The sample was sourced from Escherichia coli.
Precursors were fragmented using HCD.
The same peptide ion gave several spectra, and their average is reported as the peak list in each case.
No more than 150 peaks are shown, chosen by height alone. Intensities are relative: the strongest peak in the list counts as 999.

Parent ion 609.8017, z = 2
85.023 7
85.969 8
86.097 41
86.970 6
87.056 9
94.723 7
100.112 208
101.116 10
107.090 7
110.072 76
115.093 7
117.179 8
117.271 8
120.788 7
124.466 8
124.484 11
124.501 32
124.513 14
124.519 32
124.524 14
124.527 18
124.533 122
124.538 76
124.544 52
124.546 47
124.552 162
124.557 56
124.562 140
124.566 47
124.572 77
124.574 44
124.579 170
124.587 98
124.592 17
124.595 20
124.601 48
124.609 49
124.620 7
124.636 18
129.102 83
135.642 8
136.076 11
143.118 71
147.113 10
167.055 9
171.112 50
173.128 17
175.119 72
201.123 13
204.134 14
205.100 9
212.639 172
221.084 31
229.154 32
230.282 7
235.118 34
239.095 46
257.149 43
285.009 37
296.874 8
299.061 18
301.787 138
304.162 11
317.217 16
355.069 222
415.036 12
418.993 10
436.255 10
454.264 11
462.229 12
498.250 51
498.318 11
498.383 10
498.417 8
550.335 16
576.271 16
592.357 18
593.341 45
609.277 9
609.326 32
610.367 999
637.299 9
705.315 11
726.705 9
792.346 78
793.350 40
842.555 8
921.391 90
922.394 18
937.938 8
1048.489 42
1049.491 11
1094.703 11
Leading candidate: AVI[+14.0157]ESENSAER
How sure: probable
Elemental formula: C49H83N15O21
Share of listed intensity explained: 13%
Bonds covered: 8 of 10
Source protein: Small ribosomal subunit protein bS1 (rpsA, P0AG67)
Ion assignments: 921.39 y8+ | 792.35 y7+ | 175.12 y1+ | 143.12 a2+ | 171.11 b2+ | 1048.49 y9+ | 86.10 imm L/I | 793.35 y7+ 13C | 922.39 y8+ 13C | 576.27 y5+ | 462.23 y4+ | 1049.49 y9+ 13C | 705.32 y6+ | 304.16 y2+ | 87.06 imm N